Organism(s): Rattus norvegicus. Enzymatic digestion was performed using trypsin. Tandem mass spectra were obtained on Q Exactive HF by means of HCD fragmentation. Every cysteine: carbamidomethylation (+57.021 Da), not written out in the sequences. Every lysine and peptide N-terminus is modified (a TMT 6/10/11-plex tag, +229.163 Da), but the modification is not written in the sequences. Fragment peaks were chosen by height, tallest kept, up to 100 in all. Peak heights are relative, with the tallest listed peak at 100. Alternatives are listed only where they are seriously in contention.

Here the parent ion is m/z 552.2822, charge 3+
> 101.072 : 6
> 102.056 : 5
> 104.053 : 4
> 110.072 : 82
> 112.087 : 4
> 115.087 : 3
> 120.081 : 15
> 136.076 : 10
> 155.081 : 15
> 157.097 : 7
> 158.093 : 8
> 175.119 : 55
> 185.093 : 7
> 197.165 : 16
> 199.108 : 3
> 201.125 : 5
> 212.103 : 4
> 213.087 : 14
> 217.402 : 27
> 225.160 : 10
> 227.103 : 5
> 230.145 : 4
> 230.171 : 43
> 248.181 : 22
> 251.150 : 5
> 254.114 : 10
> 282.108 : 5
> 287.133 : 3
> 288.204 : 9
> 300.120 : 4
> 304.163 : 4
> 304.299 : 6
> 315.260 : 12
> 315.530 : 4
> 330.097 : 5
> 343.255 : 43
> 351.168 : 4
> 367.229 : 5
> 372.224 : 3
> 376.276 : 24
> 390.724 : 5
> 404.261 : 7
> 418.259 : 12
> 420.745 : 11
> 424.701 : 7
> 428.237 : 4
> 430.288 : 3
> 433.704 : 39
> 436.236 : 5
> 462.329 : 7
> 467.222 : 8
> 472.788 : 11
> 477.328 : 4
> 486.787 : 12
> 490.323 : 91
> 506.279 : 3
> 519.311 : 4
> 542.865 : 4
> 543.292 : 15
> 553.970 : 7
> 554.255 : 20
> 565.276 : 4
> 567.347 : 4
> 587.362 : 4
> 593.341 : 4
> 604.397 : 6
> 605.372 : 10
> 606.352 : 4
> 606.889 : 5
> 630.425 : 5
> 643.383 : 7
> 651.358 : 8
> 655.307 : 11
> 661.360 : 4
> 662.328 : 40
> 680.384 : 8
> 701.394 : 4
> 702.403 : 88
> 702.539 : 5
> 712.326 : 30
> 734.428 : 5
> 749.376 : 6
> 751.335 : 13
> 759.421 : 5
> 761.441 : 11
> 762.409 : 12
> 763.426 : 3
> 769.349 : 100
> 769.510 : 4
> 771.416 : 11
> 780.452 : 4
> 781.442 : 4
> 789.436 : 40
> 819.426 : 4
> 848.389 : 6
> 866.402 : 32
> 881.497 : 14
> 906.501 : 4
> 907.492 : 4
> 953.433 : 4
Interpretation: IFPDSPGGTSYER
Match probability: 0.99
Modifications: only the fixed ones
Elemental formula: C71[13C]4H112N17[15N]O24
Theoretical neutral mass: 1653.8201 Da
Mass error: +2.8 ppm
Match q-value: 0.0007
Source protein: NADH dehydrogenase [ubiquinone] 1 beta subcomplex subunit 9 (Ndufb9, B5DER0)
Peptide ends: one end was not made by the enzyme
Ions assigned: [(102.056, "imm(E)"), (112.087, "imm(R-NH3)"), (120.081, "imm(F)"), (136.076, "imm(Y)"), (155.081, "int(PG)"), (157.097, "int(SP-CO)"), (158.093, "y1-NH3"), (175.119, "y1"), (185.093, "int(SP)"), (212.103, "int(PGG)"), (213.087, "int(PD)"), (230.171, "whole tag"), (282.108, "int(PDS-H2O)"), (287.133, "y2-NH3"), (300.120, "int(PDS)"), (304.163, "y2"), (315.260, "a1"), (343.255, "b1"), (424.701, "y8-H2O++"), (433.704, "y8++"), (462.329, "a2"), (467.222, "y3"), (490.323, "b2"), (554.255, "y4"), (655.307, "y5"), (702.403, "b4"), (712.326, "y6"), (751.335, "y7-H2O"), (761.441, "a5"), (769.349, "y7"), (789.436, "b5"), (848.389, "y8-H2O"), (866.402, "y8"), (953.433, "y9")]